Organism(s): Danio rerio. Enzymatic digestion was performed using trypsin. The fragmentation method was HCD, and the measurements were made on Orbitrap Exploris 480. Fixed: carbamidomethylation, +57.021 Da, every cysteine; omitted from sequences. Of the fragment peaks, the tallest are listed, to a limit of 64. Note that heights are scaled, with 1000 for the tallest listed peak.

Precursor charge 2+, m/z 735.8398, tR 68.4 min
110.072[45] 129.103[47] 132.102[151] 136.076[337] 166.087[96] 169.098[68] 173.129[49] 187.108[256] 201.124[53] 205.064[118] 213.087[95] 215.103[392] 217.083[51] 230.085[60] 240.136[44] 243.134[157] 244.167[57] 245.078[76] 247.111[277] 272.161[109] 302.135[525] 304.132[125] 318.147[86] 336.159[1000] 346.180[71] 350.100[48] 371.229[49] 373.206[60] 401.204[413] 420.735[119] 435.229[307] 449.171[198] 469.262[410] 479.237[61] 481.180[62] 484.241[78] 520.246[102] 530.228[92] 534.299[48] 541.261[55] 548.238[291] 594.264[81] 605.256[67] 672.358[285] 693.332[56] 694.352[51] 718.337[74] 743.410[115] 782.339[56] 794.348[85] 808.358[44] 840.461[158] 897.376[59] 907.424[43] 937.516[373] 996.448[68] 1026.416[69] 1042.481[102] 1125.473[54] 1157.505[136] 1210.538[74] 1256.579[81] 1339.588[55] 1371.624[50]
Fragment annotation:
| m/z | ion |
|---|---|
| 110.07 | H immonium |
| 132.10 | y1 |
| 187.11 | a2 |
| 215.10 | b2 |
| 243.13 | y2-H2O |
| 794.35 | b8 |
| 907.42 | b9 |
| 1042.48 | y10 |
| 1157.51 | y11 |
| 1210.54 | b12 |
| 1256.58 | y12 |
| 1339.59 | b13 |
| 1371.62 | y13 |
Rank 1: VDVDGNGHISTDEL (99%)
Calculated monoisotopic mass: 1469.6634 Da
Mass error: +1.1 ppm
Intensity explained: 18%
From protein: Plastin-2 (lcp1, Q6P698)
Position in protein: 21-34
Precursor neutral mass: 1469.665 Da
Order not fixed by the main ion series: G5-H8, S10-D12